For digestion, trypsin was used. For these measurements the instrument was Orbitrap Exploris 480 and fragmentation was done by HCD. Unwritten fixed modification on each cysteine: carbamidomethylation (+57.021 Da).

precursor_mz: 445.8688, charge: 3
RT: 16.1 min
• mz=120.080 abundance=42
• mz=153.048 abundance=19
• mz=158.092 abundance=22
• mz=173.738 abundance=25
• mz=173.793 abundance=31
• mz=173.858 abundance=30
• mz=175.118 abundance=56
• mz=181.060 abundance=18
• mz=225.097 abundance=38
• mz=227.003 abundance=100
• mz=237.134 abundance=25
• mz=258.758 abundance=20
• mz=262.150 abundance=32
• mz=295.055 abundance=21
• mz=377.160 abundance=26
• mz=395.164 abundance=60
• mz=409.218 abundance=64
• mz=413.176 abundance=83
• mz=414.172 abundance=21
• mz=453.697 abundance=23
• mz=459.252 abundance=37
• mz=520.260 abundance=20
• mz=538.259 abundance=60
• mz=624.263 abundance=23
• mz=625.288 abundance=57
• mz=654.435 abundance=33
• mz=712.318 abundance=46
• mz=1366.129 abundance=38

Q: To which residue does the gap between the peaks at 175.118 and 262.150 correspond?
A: The interval measures 87.032 and matches serine (S), residue mass 87.032.

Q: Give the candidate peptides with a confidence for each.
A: HSSTPNSSEFSR
How sure: 0.99

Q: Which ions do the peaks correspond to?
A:
120.08  imm F
158.09  y1-17
175.12  y1
225.10  b2
262.15  y2
395.16  b4-18
409.22  y3
413.18  b4
453.70  y8-17^2
538.26  y4
625.29  y5
712.32  y6